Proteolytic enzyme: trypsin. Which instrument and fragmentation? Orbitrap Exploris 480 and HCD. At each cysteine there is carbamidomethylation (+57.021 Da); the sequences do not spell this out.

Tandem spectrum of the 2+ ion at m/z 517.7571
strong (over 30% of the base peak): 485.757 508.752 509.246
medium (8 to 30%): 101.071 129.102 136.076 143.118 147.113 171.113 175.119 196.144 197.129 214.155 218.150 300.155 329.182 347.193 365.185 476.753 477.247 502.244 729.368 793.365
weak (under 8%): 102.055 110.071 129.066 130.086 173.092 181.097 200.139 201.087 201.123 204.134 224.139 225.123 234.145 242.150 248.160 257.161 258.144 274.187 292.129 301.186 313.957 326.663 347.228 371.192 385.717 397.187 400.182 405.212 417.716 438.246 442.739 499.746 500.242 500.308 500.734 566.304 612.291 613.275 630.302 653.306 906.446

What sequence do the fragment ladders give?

The uncharged mass of the precursor at m/z 517.7571 (2+) is 1033.500 Da.

y-ion ladder, read starting at the C-terminus, from H2O plus a proton (19.018):
y1 147.113: +128.095 = K
y2 218.150: +71.037 = A
y3 365.185: +147.035 = M(+15.99)
y4 502.244: +137.059 = H
y5 630.302: +128.058 = Q
y6 793.365: +163.063 = Y
y7 906.446: +113.081 = L/I
MH+ exceeds the last y ion by 128.06, corresponding to Q

b ions: N-terminus first, starting mass one proton (1.007):
b2 242.150: +241.143 = possibly L/I + Q (order not shown)
b3 405.212: +163.062 = Y

It matches QLYQHM(+15.99)AK, which is 1033.502 Da by calculation. The masses do not tell L from I, so that choice is not read from the ladders.

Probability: 0.99
Identified fragments:
ion	m/z
a1	101.071
H immonium	110.071
y1-H2O	129.102
y1-NH3	130.086
Y immonium	136.076
y1	147.113
y2-H2O	200.139
y2-NH3	201.123
a2	214.155
y2	218.150
b2-H2O	224.139
b2-NH3	225.123
b2	242.150
internal YQ	292.129
y3-CH4SO	301.186
b5-H2O^2	326.663
y3	365.185
y6^2	397.187
b6-H2O^2	400.182
b3	405.212
y4-CH4SO	438.246
prec-CH4SO^2	485.757
y4	502.244
prec-H2O^2	508.752
prec-NH3^2	509.246
y5-CH4SO	566.304
y5-NH3	613.275
y5	630.302
b5-NH3	653.306
y6-CH4SO	729.368
y6	793.365
y7	906.446